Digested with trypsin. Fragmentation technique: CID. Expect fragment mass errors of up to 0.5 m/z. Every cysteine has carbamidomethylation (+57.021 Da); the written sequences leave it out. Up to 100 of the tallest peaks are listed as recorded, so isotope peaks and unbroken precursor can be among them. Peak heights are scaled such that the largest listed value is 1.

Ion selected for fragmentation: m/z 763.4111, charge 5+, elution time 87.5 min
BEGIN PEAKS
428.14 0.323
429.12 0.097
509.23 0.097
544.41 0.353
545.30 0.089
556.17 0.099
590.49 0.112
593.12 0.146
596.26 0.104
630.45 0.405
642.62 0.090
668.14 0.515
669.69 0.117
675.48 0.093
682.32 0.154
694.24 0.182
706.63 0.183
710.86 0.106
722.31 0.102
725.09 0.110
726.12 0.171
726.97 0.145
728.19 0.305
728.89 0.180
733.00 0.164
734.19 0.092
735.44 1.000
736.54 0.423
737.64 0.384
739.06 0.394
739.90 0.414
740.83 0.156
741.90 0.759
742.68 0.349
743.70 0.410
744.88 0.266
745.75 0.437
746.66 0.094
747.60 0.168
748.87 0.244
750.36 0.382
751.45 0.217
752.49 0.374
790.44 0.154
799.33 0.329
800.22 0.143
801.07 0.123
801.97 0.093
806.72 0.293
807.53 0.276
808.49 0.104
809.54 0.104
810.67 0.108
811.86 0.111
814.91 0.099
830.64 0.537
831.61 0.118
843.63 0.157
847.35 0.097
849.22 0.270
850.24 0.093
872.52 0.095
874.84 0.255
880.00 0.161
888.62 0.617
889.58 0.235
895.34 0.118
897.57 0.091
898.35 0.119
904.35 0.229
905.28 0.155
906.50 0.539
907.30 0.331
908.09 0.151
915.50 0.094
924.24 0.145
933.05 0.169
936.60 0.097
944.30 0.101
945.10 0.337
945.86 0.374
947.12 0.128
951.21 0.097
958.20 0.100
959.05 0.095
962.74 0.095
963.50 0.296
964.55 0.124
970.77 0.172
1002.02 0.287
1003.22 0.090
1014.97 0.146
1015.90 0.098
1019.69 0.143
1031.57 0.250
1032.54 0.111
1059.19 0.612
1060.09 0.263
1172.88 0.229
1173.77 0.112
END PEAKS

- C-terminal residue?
  Lysine, symbol K.

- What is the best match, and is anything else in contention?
  LLIHIPGQSQPSDLLYILDVQPQGGLLCSTQPSPK - 0.99

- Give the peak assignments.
  735.44 y14^2
888.62 b16^2
1059.19 b19^2
906.50 y17^2
750.36 b14^2
544.41 b10^2
945.10 b17^2
428.14 y4
1172.88 b21^2
904.35 y8
905.28 y8 13C
1019.69 y19^2
590.49 b5
556.17 y5
429.12 y4 13C
872.52 b8

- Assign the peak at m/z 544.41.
  Identity of m/z 544.41: b10^2 - the first 10 residues (LLIHIPGQSQ), charge 2+.

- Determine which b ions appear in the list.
  b5, b8, b10, b14, b16, b17, b19 and b21.

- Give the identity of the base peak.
  mz=735.44; ion=y14^2; description=the last 14 residues (PQGGLLCSTQPSPK), charge 2+

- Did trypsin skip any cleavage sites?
  Zero missed sites.